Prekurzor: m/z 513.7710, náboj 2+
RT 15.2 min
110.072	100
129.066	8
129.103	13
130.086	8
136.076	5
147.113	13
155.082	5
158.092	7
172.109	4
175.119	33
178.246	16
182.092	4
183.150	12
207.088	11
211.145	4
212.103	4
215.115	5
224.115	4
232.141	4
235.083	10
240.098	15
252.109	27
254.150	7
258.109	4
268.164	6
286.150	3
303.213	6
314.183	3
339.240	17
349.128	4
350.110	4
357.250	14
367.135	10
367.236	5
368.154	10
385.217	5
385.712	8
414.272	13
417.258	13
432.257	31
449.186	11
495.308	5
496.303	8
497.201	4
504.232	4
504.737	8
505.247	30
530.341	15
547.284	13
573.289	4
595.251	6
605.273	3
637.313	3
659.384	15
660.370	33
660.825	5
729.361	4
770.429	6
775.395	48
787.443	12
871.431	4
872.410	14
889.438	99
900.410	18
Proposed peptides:
- [Gln->pyro-Glu]-QQQELNKR, very high, 99%
Theoretical neutral mass: 1025.5254 Da; Cleavages seen: 6 of 7; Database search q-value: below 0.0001
Identified fragments: 175.119 [y1] | 530.341 [y4] | 659.384 [y5] | 240.098 [b2] | 417.258 [y3] | 787.443 [y6] | 368.154 [b3] | 385.712 [y6-NH3 2+] | 158.092 [y1-NH3] | 303.213 [y2] | 385.217 [y6-H2O 2+] | 212.103 [a2] | 497.201 [b4]
Likely also present: HNDLDTVGR, charge 2, m/z 513.75; its peaks: 232.141 [y2] | 252.109 [b2] | 367.135 [b3] | 432.257 [y4] | 547.284 [y5] | 595.251 [b5] | 660.370 [y6] | 775.395 [y7] | 889.438 [y8]

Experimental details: organism=Moorella thermoacetica ATCC 39073. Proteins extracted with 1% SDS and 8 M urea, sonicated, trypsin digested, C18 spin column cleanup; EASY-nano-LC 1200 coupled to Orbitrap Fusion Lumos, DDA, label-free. Experimental condition: strain: ATCC 39073. The protease used was trypsin. Instrument = Orbitrap Fusion Lumos; fragmentation = HCD.